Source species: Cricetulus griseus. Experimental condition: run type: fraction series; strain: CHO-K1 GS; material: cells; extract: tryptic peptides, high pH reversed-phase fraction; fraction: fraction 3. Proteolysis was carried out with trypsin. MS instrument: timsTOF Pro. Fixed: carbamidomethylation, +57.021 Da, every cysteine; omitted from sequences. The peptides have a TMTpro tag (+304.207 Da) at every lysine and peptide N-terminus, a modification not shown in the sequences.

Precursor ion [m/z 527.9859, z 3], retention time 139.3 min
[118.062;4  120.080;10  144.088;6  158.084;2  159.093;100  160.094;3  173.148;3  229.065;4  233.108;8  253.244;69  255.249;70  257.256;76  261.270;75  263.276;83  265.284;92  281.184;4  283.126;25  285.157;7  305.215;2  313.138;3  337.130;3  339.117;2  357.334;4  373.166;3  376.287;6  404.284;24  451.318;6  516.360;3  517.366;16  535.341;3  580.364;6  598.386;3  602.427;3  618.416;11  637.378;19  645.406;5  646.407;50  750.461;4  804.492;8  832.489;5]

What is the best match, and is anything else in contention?
VLEWIGEK
Chance of being right: 99%

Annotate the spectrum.
451.318  y1 +K
580.364  y2 +E
637.378  y3 +G
750.461  y4 +I
404.284  b1 +V
517.366  b2 +L
646.407  b3 +E
832.489  b4 +W
376.287  a1
618.416  a3
804.492  a4
159.093  W immonium
305.215  whole tag

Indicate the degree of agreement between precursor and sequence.
Using the theoretical m/z of 527.9881, one obtains an error of -4.1 ppm.

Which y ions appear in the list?
y1, y2, y3 and y4.

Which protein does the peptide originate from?
WD repeat-containing protein 73 (H671_3g8648, A0A061IG03), residues 29 to 36; the same sequence is also encoded elsewhere (other genes: 1).